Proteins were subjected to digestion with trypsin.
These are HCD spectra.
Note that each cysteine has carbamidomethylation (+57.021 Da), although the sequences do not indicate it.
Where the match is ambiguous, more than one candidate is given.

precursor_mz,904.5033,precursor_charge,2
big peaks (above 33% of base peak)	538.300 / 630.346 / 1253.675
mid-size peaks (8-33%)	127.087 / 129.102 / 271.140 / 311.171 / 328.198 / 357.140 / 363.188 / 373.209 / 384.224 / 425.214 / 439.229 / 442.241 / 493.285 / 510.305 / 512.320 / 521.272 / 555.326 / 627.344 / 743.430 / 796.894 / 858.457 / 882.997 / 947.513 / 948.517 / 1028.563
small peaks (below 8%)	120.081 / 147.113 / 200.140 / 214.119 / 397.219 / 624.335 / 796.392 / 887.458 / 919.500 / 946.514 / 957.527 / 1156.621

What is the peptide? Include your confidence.
[+43.0058]-KGVNLPGAAVDLPAVSEK
Confidence in the match: near certain, 98%
Alternative assignments: -

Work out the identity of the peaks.
129.102 y1-H2O, 147.113 y1, 214.119 int. VN, 271.140 int. GVN, 311.171 b3-NH3, 328.198 b3, 363.188 y3, 384.224 int. GVNL, 425.214 b4-NH3, 442.241 b4, 538.300 b5-NH3, 555.326 b5, 627.344 y13 2+, 630.346 y6, 743.430 y7, 858.457 y8, 957.527 y9, 1028.563 y10, 1156.621 y12, 1253.675 y13